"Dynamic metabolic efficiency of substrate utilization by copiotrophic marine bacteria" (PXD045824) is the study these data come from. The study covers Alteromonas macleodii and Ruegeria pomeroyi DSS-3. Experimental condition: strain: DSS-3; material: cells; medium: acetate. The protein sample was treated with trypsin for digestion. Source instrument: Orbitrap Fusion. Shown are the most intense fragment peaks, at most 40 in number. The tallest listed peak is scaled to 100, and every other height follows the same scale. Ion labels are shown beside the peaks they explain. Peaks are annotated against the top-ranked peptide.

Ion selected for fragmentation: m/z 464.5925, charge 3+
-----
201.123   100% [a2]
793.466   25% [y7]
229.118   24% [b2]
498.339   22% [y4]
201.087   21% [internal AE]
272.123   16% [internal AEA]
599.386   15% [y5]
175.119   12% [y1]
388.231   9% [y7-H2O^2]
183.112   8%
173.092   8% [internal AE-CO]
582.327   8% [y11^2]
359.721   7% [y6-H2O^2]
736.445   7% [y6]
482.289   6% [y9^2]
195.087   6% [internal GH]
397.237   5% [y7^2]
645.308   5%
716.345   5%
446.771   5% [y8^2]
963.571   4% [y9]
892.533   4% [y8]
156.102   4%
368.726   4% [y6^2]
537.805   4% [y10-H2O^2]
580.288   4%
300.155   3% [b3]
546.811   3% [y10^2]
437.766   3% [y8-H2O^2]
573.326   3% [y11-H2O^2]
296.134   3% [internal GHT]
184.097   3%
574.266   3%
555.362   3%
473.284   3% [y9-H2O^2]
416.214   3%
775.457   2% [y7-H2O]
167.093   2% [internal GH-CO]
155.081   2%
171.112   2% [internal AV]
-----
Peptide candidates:
1. DLAEAVGHTPLIR [0.99]
Chemical formula: C61H102N18O19
Calculated monoisotopic mass: 1390.7569 Da
Mass error: -0.9 ppm
Explained intensity: 89%
Bonds covered: 9 of 12
Organism: Ruegeria pomeroyi